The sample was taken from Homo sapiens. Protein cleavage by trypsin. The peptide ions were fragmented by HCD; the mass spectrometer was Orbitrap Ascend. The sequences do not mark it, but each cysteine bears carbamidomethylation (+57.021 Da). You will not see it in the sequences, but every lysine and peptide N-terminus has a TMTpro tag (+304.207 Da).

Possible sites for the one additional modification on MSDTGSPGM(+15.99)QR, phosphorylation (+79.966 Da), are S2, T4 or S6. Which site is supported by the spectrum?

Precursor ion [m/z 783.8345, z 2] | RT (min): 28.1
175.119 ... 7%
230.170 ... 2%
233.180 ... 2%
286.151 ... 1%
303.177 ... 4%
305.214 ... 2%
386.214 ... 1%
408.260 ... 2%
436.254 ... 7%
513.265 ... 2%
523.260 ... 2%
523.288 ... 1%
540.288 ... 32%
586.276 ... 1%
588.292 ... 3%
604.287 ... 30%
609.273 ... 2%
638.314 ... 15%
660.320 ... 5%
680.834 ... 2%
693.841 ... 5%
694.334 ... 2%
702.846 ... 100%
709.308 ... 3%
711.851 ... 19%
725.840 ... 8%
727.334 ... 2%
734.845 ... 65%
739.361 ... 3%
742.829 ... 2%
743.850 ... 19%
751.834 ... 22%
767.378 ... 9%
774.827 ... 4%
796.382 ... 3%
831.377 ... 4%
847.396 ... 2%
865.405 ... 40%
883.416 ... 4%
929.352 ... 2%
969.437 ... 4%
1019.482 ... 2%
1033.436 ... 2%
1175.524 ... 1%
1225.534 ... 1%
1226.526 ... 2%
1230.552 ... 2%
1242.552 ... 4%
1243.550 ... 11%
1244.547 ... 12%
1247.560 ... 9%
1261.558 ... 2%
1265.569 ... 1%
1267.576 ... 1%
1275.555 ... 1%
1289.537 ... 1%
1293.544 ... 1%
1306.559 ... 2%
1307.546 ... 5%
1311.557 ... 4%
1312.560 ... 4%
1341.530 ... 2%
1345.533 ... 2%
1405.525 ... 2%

Modification site S6, peptide MSDTGS(+79.97)PGM(+15.99)QR. Checked against b4 at 739.361 and b5 at 796.382: S6 fits, no fit for T4. There is a fit between b3 at 638.314, b4 at 739.361 and b5 at 796.382 and S6, and none between b3 at 638.314, b4 at 739.361 and b5 at 796.382 and S2.

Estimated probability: 0.99
Matched peaks:
175.12  y1
303.18  y2
604.29  y5
929.35  y8
436.25  b1
523.29  b2
638.31  b3
739.36  b4
796.38  b5
286.15  y2-NH3
386.21  y3-CH4SO
540.29  y5-CH4SO
831.38  y8-H3PO4
1033.44  y10-H3PO4
865.41  b6-H3PO4
1019.48  b8-H3PO4
408.26  a1
734.85  precursor-H3PO4++
751.83  precursor-CH4SO++
774.83  precursor-H2O++
305.21  intact tag